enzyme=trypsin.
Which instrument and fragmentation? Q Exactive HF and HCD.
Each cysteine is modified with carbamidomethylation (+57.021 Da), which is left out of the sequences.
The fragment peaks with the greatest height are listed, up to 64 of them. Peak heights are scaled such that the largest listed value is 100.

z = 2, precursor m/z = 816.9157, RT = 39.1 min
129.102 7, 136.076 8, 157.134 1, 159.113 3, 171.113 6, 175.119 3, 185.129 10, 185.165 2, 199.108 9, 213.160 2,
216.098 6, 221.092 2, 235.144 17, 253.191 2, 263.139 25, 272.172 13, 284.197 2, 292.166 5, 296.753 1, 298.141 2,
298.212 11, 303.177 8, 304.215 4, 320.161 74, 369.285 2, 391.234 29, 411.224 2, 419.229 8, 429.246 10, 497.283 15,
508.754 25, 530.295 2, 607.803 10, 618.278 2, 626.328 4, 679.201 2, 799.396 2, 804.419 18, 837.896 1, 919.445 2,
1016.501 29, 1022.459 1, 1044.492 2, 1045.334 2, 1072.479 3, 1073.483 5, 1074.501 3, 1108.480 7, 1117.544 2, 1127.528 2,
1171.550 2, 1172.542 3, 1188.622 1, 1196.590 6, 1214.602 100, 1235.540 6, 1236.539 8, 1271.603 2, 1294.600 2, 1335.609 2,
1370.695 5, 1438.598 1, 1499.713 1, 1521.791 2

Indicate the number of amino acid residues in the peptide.
15 residues.

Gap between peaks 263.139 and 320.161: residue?
The spacing of 57.022 matches glycine (G), whose residue mass is 57.021.

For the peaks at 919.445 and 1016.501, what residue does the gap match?
For a gap of 97.056, the match is proline (P), with residue mass 97.053.

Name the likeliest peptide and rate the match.
- VYGVPTPDGTTIEQR | confident

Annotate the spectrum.
136.076 -> Y immonium, 171.113 -> internal-PT-28, 175.119 -> y1, 199.108 -> internal-PT, 221.092 -> internal-YG, 235.144 -> a2, 263.139 -> b2, 292.166 -> a3, 303.177 -> y2, 320.161 -> b3, 391.234 -> a4, 419.229 -> b4, 508.754 -> y9^2, 607.803 -> y11^2, 804.419 -> y7, 919.445 -> y8, 1016.501 -> y9, 1117.544 -> y10, 1196.590 -> y11-18, 1214.602 -> y11, 1370.695 -> y13
Apparently also in the isolation window: IALVYGQM(ox)NEPPGAR/2 at m/z 816.41, with 185.129 -> b2, 298.212 -> b3, 497.283 -> y5, 626.328 -> y6, 1072.479 -> y10, 1235.540 -> y11